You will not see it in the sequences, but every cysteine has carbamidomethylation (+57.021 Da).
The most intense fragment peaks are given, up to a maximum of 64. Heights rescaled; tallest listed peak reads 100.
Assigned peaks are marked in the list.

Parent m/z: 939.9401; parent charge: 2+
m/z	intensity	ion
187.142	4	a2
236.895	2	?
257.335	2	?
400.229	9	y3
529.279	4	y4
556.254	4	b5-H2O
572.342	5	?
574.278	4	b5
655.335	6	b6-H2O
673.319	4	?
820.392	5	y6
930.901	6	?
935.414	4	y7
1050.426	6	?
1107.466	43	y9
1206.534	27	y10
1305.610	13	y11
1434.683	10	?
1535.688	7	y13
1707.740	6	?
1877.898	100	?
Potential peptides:
  TIETEVVGDDYQEPQR: very high, 99%
Mods: none
Monoisotopic mass: 1877.8643 Da
Bond coverage: 8 of 15
Order not fixed by the main ion series: T1-E3, T4-E5, G8-D9, Y11-Q12, P14-R16

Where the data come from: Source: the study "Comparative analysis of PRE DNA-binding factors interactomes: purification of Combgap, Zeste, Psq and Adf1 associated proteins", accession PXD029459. The analysed material came from Drosophila melanogaster. Experimental condition: strain: S2 cells; material: nuclear extract; extract: immunoprecipitation eluate. Digestion: trypsin. MS/MS acquired on Orbitrap Fusion Lumos.